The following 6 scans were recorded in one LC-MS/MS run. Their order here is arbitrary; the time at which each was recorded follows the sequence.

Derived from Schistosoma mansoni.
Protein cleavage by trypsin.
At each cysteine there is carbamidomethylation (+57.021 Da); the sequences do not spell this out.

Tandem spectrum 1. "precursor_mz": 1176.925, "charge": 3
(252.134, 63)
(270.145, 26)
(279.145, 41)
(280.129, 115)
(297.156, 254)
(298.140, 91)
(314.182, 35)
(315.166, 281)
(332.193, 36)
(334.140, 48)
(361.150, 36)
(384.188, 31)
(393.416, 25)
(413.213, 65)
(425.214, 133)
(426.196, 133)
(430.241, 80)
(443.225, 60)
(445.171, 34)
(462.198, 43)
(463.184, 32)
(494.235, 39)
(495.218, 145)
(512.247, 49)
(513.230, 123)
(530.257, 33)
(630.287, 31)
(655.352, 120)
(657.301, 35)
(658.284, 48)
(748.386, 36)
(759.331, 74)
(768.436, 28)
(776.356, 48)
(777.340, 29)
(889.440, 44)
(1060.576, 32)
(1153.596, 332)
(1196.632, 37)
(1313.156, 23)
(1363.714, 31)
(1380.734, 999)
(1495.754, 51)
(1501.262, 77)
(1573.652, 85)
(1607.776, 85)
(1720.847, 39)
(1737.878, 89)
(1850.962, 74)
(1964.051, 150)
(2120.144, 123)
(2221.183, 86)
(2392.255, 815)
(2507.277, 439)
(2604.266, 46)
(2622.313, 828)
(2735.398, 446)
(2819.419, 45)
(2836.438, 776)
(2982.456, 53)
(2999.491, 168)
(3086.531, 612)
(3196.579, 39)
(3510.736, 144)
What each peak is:
  430.241 y4
  655.352 y6
  768.436 y7
  1153.596 y11
  1380.734 y13
  1495.754 y14
  748.386 y14^2
  1737.878 y16
  1850.962 y17
  1964.051 y18
  2120.144 y20
  1060.576 y20^2
  2221.183 y21
  2392.255 y23
  1196.632 y23^2
  2507.277 y24
  2622.313 y25
  2735.398 y26
  2836.438 y27
  2999.491 y28
  3086.531 y29
  315.166 b3
  443.225 b4
  530.257 b5
  3196.579 b30
  413.213 y4-17
  1363.714 y13-17
  1720.847 y16-17
  2819.419 y27-17
  2982.456 y28-17
  297.156 b3-18
  298.140 b3-17
  425.214 b4-18
  426.196 b4-17
  512.247 b5-18
  513.230 b5-17
  776.356 b7-18
  777.340 b7-17
  889.440 b8-18
  384.188 int. QPSA
Sequence: QSVQSYTIDDGNTGVLIIEDARPSSNLPQPSAR
Estimated probability: 99%
Elution time: 59.0 minutes

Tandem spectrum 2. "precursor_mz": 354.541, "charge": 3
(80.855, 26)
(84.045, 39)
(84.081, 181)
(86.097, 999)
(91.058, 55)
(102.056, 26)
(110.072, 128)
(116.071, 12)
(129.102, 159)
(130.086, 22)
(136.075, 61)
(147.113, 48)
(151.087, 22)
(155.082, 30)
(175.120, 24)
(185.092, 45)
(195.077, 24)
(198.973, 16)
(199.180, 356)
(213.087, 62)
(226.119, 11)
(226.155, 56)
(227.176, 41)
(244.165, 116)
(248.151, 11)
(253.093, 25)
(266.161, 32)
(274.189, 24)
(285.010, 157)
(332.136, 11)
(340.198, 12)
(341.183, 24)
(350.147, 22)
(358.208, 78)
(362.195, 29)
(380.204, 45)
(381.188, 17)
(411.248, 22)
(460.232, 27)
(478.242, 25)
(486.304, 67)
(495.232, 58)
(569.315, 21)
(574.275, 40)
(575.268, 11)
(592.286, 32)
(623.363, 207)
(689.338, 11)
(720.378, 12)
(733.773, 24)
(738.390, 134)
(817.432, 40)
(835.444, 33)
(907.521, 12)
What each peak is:
  147.113 y1
  244.165 y2
  358.208 y3
  486.304 y4
  623.363 y5
  738.390 y6
  835.444 y7
  227.176 b2
  129.102 y1-18
  130.086 y1-17
  226.155 y2-18
  340.198 y3-18
  341.183 y3-17
  720.378 y6-18
  817.432 y7-18
  199.180 a2
  185.092 int. PD-28
  213.087 int. PD
  253.093 int. DH
  266.161 int. HK
  350.147 int. PDH
  380.204 int. HKN
  381.188 int. DHK
  478.242 int. PDHK
  495.232 int. DHKN
  592.286 int. PDHKN
  689.338 int. PDHKNP
  84.081 imm(K-17)
  86.097 imm(L/I)
  110.072 imm(H)
Sequence: LLPDHKNPK
Estimated probability: 99%
Elution time: 17.7 minutes

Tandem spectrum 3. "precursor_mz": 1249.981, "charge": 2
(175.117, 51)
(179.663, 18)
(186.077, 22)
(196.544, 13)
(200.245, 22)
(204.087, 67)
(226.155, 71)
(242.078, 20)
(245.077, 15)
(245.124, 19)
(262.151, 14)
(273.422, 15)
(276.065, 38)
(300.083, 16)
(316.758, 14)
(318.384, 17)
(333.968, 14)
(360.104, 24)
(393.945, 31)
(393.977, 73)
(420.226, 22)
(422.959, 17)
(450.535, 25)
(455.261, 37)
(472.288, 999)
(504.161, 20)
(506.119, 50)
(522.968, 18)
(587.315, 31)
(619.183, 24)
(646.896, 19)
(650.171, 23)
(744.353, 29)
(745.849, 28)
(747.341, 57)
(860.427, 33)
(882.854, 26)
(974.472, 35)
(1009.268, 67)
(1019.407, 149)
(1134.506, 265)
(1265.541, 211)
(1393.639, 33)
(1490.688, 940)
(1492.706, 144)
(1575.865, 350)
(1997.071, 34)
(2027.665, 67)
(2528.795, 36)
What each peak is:
  175.117 y1
  262.151 y2
  472.288 y4
  587.315 y5
  747.341 y6
  860.427 y7
  974.472 y8
  1134.506 y9
  1265.541 y10
  1393.639 y11
  1490.688 y12
  745.849 y12^2
  276.065 b2
  506.119 b4
  650.171 b6
  1009.268 b9
  2027.665 b17
  245.124 y2-17
  455.261 y4-17
  226.155 int. PK
  245.077 int. DE
  360.104 int. DED
  744.353 int. PKMCNI
Sequence: DCDDGSDEDPKMCNICDPLSR
Estimated probability: 99%
Elution time: 47.4 minutes

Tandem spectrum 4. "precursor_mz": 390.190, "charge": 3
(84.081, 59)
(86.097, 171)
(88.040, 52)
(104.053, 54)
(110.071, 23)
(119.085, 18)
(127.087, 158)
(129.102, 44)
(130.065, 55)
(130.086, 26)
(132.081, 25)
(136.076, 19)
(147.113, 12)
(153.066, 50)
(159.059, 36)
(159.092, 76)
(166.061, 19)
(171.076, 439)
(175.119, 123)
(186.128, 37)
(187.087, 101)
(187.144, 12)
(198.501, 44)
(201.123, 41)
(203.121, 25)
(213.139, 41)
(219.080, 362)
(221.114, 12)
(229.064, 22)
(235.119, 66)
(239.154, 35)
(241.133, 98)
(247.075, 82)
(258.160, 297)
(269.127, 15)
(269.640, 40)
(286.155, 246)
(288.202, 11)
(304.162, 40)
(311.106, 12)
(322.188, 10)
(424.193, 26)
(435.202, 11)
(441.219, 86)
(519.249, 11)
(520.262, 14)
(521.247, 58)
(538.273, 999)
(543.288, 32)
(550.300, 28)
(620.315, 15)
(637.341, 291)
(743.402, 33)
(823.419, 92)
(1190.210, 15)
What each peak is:
  175.119 y1
  304.162 y2
  441.219 y3
  221.114 y3^2
  538.273 y4
  269.640 y4^2
  637.341 y5
  823.419 y6
  247.075 b2
  286.155 y2-18
  424.193 y3-17
  520.262 y4-18
  521.247 y4-17
  620.315 y5-17
  229.064 b2-18
  88.040 a1
  219.080 a2
  235.119 int. PH
  104.053 imm(M)
  110.071 imm(H)
  159.092 imm(W)
Sequence: DMVWVPHER
Estimated probability: 99%
Elution time: 42.2 minutes

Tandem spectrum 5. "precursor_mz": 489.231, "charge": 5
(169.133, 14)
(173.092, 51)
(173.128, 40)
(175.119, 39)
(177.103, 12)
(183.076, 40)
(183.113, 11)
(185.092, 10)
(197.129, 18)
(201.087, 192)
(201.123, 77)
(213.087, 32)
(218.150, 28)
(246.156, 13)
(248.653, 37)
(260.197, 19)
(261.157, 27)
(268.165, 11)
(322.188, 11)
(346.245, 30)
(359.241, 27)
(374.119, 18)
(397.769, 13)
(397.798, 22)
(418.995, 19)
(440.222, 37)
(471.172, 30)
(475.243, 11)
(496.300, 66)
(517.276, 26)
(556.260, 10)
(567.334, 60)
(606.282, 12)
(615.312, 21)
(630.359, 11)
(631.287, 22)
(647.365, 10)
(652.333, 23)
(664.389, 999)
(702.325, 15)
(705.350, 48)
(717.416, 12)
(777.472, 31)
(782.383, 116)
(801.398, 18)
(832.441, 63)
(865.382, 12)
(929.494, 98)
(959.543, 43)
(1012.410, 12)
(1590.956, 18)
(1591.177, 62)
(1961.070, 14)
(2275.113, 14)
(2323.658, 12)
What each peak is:
  218.150 y2
  346.245 y3
  717.416 y6
  832.441 y7
  929.494 y8
  702.325 y17^3
  201.123 b2
  475.243 b4
  606.282 b5
  705.350 b6
  865.382 b7
  1012.410 b8
  183.113 b2-18
  173.128 a2
Sequence: SIHHMVCM[+15.9949]CLDIPDEEIKAK
Estimated probability: 99%
Elution time: 45.0 minutes

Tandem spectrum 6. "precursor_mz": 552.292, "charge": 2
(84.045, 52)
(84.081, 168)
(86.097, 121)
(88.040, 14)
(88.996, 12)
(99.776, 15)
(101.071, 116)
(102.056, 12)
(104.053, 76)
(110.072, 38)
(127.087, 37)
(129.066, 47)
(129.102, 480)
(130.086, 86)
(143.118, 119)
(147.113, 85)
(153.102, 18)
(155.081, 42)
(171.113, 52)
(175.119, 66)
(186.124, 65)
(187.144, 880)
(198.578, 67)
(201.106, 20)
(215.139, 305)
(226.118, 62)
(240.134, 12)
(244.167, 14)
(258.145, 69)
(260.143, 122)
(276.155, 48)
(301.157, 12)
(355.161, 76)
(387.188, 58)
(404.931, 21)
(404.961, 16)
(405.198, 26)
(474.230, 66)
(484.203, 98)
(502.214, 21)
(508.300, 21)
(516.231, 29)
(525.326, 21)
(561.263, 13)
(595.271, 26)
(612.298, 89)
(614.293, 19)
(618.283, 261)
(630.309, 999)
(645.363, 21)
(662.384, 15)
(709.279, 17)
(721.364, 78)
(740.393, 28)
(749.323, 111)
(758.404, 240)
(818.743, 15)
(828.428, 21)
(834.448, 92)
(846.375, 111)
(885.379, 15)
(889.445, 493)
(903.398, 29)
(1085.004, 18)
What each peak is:
  147.113 y1
  276.155 y2
  405.198 y3
  630.309 y5
  758.404 y6
  889.445 y7
  215.139 b2
  828.428 b7
  129.102 y1-18
  130.086 y1-17
  258.145 y2-18
  387.188 y3-18
  516.231 y4-17
  612.298 y5-18
  740.393 y6-18
  187.144 a2
  226.118 int. PQ
  260.143 int. MK
  355.161 int. PQE
  484.203 int. PQEE
  84.045 imm(E-18)
  84.081 imm(K-17)
  86.097 imm(L/I)
  101.071 imm(Q)
  102.056 imm(E)
  104.053 imm(M)
Sequence: TLMKPQEEK
Estimated probability: 99%
Elution time: 19.7 minutes